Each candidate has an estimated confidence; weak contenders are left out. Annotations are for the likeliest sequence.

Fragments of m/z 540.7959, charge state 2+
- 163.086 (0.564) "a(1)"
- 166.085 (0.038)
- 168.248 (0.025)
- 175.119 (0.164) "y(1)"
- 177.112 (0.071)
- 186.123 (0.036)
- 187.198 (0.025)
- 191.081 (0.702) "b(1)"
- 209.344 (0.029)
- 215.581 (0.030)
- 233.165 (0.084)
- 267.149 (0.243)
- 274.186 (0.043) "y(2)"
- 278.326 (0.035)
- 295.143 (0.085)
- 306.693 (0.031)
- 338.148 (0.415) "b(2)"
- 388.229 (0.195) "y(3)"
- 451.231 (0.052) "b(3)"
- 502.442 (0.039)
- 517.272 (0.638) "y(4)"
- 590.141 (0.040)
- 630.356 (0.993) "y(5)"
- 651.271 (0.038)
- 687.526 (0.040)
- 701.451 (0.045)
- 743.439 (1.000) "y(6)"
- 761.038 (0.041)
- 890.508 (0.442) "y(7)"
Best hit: [Carbamyl]-FFLLENVR [strong]
Modifications: carbamylation on the N-terminus
Monoisotopic mass: 1079.5764 Da
Error: +0.8 ppm
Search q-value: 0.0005
From protein: DNA (cytosine-5)-methyltransferase 1 (Dnmt1, Q9Z330)
Residues: 1267-1274
Organism: Rattus norvegicus
Measured neutral mass: 1079.577 Da

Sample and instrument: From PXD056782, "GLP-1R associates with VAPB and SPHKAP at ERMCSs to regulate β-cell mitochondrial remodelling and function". Taxonomy: Rattus norvegicus. Sample details: material: beta cell line (insulinoma cells); extract: anti-FLAG co-immunoprecipitate, on-bead tryptic digest. Digestion: trypsin. How were the spectra acquired? On Q Exactive, using HCD.